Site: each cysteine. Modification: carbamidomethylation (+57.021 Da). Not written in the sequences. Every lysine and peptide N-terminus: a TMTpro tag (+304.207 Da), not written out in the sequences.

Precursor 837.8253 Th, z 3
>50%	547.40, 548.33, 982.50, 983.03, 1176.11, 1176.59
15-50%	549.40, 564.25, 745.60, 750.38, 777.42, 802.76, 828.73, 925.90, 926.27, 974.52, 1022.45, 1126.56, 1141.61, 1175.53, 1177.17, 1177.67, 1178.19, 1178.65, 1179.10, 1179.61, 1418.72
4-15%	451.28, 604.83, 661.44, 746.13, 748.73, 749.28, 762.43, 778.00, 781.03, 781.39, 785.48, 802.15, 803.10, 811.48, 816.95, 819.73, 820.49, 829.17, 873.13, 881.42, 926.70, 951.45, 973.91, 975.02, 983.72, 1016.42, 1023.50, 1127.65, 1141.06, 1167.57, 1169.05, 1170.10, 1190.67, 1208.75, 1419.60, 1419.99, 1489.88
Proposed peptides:
1) GSDSVSNAPLADKLPK: very high
Error: +0.6 ppm
Explained intensity: 43%
Cleavages seen: 9 of 15
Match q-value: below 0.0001
Taxon: Streptomyces formicae
Observed mass: 2510.454 Da
Order not shown by the fragments: G1-D3, S4-V5, S6-N7, P9-A11
Fragment ions:
451.28 → y1
547.40 → y4++
548.33 → y2
549.40 → y2 isotope
564.25 → b3
604.83 → y5++
661.44 → y3
745.60 → y8++
750.38 → b5
781.39 → y9++
829.17 → y10-H2O++
881.42 → y11++
925.90 → b13++
951.45 → b7
974.52 → y13++
982.50 → b14++
1022.45 → b8
1023.50 → b8 isotope
1190.67 → y5-H2O
1208.75 → y5
1418.72 → b12
1419.60 → b12 isotope
1489.88 → y8

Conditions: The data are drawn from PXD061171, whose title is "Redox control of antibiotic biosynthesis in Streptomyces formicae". Material from Streptomyces formicae was analysed. Sample conditions: material: whole-cell biomass; medium: SFM agar; time: 5 days growth. The protein sample was treated with trypsin for digestion. The instrument in this experiment was Orbitrap Eclipse; ions were fragmented by CID. Fragment m/z values are accurate only to about 0.5.